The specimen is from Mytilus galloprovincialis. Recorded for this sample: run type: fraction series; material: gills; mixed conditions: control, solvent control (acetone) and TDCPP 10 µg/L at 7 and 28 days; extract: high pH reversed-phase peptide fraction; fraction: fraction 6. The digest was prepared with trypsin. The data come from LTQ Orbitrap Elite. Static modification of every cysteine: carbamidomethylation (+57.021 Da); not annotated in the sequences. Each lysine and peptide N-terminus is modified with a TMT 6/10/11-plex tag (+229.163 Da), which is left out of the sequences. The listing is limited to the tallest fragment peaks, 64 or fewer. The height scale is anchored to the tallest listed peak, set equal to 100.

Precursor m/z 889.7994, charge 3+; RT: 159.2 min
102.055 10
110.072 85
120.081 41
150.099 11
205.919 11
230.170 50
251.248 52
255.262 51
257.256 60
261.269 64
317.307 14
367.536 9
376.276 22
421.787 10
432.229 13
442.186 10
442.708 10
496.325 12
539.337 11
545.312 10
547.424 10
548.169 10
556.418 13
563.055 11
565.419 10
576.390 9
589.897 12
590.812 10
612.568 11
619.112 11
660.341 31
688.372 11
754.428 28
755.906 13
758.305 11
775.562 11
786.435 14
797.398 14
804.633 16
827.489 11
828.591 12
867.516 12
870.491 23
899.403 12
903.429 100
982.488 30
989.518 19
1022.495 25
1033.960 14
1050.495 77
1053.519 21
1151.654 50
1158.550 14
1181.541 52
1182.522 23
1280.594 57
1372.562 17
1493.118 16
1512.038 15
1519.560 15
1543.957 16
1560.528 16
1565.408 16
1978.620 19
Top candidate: SDLDNEFMVVHNGIITNYK (confidence 0.99)
Chemical formula: C113[13C]8H189N27[15N]2O36S
Monoisotopic mass: 2666.3780 Da
Precursor mass error: -0.6 ppm
Cleavages seen: 12 of 18
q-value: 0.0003
Source protein: glutamine--fructose-6-phosphate transaminase (isomerizing) (MGAL_10B057027, A0A8B6ETS8)
Protein positions: 117-135
Order taken from the database: S1-D2, N5-E6, V10-H11, N12-I14, T16-N17
Ion assignments:
b6: 903.429
imm(H): 110.072
b7: 1050.495
b9: 1280.594
b8: 1181.541
y8: 1151.654
tag ion: 230.170
imm(F): 120.081
b4: 660.341
y4: 754.428
a7: 1022.495
y1: 376.276
y16-NH3 2+: 1053.519
b2: 432.229
y5: 867.516
y2: 539.337
imm(E): 102.055
b3: 545.312